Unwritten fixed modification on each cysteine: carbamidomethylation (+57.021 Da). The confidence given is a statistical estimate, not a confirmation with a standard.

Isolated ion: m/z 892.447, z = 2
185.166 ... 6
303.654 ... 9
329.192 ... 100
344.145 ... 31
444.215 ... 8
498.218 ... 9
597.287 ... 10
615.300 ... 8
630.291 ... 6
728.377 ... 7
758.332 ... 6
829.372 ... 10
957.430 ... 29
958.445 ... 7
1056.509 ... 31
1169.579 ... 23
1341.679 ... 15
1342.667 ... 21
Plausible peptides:
#1 DDLVTALVQAQADDPGR, probability 0.99
Molecular formula: C74H122N22O29; Theoretical neutral mass: 1782.8748 Da; Intensity explained: 84%; Precursor neutral mass: 1782.879 Da
Peak labels: 329.19 y3 | 344.15 b3 | 444.22 y4 | 597.29 b6-H2O | 615.30 b6 | 630.29 y6 | 728.38 b7 | 758.33 y7 | 829.37 y8 | 957.43 y9 | 1056.51 y10 | 1169.58 y11 | 1341.68 y13

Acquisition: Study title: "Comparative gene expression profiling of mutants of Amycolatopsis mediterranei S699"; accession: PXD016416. The sample material stems from Amycolatopsis mediterranei S699. Recorded for this sample: material: cells. Digested with trypsin. The instrument used was Q Exactive.